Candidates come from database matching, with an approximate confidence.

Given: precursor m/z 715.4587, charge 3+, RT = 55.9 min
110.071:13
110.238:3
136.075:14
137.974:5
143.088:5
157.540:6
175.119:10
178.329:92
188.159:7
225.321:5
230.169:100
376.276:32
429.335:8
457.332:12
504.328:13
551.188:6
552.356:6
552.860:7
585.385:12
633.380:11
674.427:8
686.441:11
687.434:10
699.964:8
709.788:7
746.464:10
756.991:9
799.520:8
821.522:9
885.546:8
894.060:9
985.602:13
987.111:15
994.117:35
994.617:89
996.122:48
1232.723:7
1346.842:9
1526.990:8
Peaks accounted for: y1 +K[+229.1629] = 376.28, y2 +Q = 504.33, y3 +E = 633.38, y4 +L = 746.46, y5++ +K[+229.1629] = 552.36, y11++ = 894.06, b2 +K[+229.1629]V = 457.33, b3 +Q = 585.39, b4 +T = 686.44, b5 +I = 799.52, b8++ +LEK[+229.1629] = 699.96, y11-NH3++ = 885.55, a2 = 429.34, parent-NH3+++ = 709.79, whole tag = 230.17, y5++ isotope = 552.86
Putative peptide: K[+229.1629]VQTILEK[+229.1629]LEQK[+229.1629] (good); alternatively [+229.1629]-KVQTILEK[+229.1629]LEQK[+229.1629] (speculative)
The fragments leave the site open.
Formula: C89[13C]12H177N20[15N]3O26
Calculated monoisotopic mass: 2143.3549 Da
Bond coverage: 10 of 11
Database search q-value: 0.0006
Protein match: BAG family molecular chaperone regulator 3 (BAG3, O95817)
Protein positions: 486-497
Species: Homo sapiens
Observed mass: 2143.354 Da

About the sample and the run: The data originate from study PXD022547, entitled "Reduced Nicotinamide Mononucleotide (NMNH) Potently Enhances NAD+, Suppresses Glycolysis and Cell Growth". Sample source (organism): Homo sapiens. Experimental condition: material: cultured cells. Protease: trypsin. Instrument used: Orbitrap Fusion Lumos. Fragmentation used: HCD.